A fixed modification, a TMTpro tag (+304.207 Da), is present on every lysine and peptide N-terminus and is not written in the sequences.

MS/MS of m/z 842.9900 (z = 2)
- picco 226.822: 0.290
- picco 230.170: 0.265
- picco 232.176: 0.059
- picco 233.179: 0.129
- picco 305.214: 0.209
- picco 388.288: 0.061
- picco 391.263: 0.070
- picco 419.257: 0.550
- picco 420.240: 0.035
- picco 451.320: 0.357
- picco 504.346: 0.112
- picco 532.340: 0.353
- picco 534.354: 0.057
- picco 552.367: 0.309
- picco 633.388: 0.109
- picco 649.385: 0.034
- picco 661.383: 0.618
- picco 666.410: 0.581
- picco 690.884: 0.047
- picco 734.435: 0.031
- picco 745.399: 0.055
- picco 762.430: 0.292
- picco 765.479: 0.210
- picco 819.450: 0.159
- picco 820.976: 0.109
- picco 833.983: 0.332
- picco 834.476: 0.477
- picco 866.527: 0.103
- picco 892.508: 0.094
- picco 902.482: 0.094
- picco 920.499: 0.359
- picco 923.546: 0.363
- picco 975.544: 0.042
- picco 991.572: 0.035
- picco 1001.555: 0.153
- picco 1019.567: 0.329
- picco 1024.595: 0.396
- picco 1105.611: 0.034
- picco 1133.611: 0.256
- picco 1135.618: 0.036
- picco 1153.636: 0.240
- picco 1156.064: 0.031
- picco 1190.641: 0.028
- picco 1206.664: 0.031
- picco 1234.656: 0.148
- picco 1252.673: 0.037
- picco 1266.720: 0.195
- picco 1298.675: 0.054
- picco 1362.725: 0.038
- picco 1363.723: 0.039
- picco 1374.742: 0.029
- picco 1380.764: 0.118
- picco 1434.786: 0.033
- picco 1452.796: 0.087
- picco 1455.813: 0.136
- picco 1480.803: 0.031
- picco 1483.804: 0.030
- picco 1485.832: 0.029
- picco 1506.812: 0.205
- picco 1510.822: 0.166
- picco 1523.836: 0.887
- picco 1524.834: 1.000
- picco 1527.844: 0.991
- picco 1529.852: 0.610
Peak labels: {"y1 +K": 451.320, "y2 +T": 552.367, "y3 +N": 666.410, "y4 +V": 765.479, "y5 +T": 866.527, "y6 +G": 923.546, "y7 +T": 1024.595, "y8 +E": 1153.636, "y9 +L": 1266.720, "b1 +N": 419.257, "b2 +L": 532.340, "b3 +E": 661.383, "b4 +T": 762.430, "b5 +G": 819.450, "b6 +T": 920.499, "b7 +V": 1019.567, "b8 +N": 1133.611, "b9 +T": 1234.656, "y2-H2O": 534.354, "y3-NH3": 649.385, "y8-H2O": 1135.618, "b4-NH3": 745.399, "b6-H2O": 902.482, "b7-H2O": 1001.555, "a1": 391.263, "a2": 504.346, "a3": 633.388, "a4": 734.435, "a6": 892.508, "a7": 991.572, "a8": 1105.611, "a9": 1206.664, "prec-H2O²⁺": 833.983, "prec-NH3²⁺": 834.476, "whole tag": 305.214}
Leading candidate: NLETGTVNTK, probability 99%
Calculated mass: 1683.9652 Da; Error: +0.1 ppm; Bond coverage: 9 of 9; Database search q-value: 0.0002; Protein match: DNA topoisomerase (ATP-hydrolyzing) (top6A, Q6MJB7); Location: 88-97; Organism: Bdellovibrio bacteriovorus; Stretches of unproven order: none

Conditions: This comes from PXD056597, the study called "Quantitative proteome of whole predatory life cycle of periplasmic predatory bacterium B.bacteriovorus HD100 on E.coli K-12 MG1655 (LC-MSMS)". The origin of the sample is Bdellovibrio bacteriovorus HD100. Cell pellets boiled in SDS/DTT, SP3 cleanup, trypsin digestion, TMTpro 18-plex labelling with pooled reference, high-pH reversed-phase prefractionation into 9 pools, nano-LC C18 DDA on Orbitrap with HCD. The sample: strain: HD100 and K-12 MG1655; material: cell pellet; genotype: wild type; medium: Ca/HEPES buffer. The protease here was trypsin. Acquisition instrument: Orbitrap Fusion Lumos.